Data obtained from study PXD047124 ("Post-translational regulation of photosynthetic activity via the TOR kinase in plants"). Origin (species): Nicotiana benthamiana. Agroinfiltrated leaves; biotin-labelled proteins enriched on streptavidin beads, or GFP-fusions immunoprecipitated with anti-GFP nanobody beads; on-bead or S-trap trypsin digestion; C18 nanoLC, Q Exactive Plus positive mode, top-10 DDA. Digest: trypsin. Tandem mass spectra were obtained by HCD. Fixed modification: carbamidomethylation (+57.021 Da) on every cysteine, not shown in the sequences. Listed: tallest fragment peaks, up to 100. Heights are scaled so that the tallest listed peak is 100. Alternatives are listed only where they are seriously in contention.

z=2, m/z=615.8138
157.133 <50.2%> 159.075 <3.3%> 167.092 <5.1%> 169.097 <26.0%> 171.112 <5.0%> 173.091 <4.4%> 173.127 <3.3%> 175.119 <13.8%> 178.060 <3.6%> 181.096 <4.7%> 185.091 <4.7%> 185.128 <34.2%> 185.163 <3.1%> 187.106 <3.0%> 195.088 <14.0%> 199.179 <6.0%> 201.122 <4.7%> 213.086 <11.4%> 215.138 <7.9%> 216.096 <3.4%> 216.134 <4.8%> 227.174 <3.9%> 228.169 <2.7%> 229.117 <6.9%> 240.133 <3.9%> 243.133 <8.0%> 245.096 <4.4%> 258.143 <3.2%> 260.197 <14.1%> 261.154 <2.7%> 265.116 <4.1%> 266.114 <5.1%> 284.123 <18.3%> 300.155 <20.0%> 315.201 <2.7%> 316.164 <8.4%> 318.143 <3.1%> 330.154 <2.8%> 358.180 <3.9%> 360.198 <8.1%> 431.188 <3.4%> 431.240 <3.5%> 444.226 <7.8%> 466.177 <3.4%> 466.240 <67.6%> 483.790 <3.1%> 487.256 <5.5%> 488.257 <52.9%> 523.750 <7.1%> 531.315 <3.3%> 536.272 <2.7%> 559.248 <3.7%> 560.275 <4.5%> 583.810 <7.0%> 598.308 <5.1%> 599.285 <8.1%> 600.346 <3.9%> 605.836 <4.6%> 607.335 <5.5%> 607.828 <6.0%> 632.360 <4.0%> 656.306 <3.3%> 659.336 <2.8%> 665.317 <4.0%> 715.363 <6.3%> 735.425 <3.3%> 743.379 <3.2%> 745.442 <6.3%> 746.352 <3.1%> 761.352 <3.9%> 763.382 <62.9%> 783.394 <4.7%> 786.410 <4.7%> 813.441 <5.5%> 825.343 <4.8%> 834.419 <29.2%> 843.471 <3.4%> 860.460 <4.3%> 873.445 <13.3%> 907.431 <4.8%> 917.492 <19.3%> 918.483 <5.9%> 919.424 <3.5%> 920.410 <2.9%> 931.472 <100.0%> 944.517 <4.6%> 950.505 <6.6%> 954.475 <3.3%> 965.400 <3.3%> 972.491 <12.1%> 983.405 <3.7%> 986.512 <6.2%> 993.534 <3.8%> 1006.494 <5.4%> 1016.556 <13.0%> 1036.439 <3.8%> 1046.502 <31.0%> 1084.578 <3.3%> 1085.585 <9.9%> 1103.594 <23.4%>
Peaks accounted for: y1 +R (175.12) | y3 +GQ (360.20) | y4 +A (431.24) | y5 +G (488.26) | y7 +FQ (763.38) | y8 +A (834.42) | y9 +P (931.47) | y9^2 (466.24) | y10 +D (1046.50) | y10^2 (523.75) | b2 +AL (185.13) | b3 +D (300.16) | b7 (743.38) | y6-NH3 (599.29) | y7-NH3 (746.35) | a2 (157.13) | int. PA (169.10) | int. DP-CO (185.09) | int. LD-CO (201.12) | int. DP (213.09) | int. LD (229.12) | int. DPA (284.12) | int. PAF (316.16) | int. PAFQ (444.23)
Plausible peptides:
1) ALDPAFQGAGQR: very high
Modifications: none
Calculated mass: 1229.6153 Da
Mass error: -1.8 ppm
Explained intensity: 59%
Bonds covered: 8 of 11
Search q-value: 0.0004